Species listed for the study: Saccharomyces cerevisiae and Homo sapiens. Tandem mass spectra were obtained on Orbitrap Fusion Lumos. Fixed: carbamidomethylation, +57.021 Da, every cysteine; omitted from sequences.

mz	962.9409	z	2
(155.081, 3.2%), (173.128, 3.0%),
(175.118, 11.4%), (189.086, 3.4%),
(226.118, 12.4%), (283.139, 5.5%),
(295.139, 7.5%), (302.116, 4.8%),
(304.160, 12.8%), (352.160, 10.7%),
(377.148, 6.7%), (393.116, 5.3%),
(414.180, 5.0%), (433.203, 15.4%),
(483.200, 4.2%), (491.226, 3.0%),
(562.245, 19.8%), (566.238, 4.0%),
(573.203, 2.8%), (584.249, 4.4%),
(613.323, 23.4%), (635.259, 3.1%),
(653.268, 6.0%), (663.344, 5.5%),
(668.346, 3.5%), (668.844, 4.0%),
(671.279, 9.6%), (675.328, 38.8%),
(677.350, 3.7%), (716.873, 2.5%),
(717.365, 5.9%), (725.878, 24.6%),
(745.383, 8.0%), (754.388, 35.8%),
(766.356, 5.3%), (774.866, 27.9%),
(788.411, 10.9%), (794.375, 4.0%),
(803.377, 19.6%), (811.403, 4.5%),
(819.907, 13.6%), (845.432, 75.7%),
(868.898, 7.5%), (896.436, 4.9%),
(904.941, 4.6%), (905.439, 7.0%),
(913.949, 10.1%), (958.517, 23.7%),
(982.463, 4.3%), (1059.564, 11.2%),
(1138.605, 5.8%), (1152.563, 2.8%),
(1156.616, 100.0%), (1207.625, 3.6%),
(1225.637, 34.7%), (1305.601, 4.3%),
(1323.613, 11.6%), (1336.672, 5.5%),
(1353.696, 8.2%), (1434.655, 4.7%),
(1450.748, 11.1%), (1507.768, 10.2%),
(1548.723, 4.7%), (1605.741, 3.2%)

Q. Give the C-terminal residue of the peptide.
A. R, arginine.

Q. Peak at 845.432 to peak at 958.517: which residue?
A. Delta = 113.085; match: leucine or isoleucine (L/I) (residue mass 113.084).

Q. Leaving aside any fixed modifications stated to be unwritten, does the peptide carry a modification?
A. Yes. To be listed: phosphorylation on S7.

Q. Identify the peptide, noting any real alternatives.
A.
1. STMGPQS[Phospho]PTLGILEEER, probability 99%

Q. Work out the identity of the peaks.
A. 175.118 is y1, 304.160 is y2, 433.203 is y3, 562.245 is y4, 675.328 is y5, 788.411 is y6, 845.432 is y7, 958.517 is y8, 1059.564 is y9, 1156.616 is y10, 1323.613 is y11, 1548.723 is y13, 774.866 is y13 2+, 1605.741 is y14, 803.377 is y14 2+, 868.898 is y15 2+, 189.086 is b2, 377.148 is b4, 1138.605 is y10-H2O, 1225.637 is y11-H3PO4, 1305.601 is y11-H2O, 613.323 is y11-H3PO4 2+, 1353.696 is y12-H3PO4, 1434.655 is y12-NH3, 677.350 is y12-H3PO4 2+, 1450.748 is y13-H3PO4, 725.878 is y13-H3PO4 2+, 766.356 is y13-NH3 2+, 1507.768 is y14-H3PO4, 754.388 is y14-H3PO4 2+, 794.375 is y14-H2O 2+, 819.907 is y15-H3PO4 2+, 302.116 is b3-H2O, 584.249 is b6-H2O, 671.279 is b7-H3PO4, 982.463 is b10-H3PO4, 1152.563 is b12-H3PO4, 913.949 is parent-H3PO4 2+, 155.081 is int GP, 226.118 is int PQ, 283.139 is int GPQ, 393.116 is int PQS[Phospho], 414.180 is int MGPQ

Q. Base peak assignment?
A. Ion y10 is the peak at m/z 1156.616: the last 10 residues (PTLGILEEER), charge 1+.

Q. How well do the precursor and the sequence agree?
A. Error in ppm: +1.2 (calculated m/z 962.9397).

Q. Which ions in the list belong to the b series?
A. b2 and b4.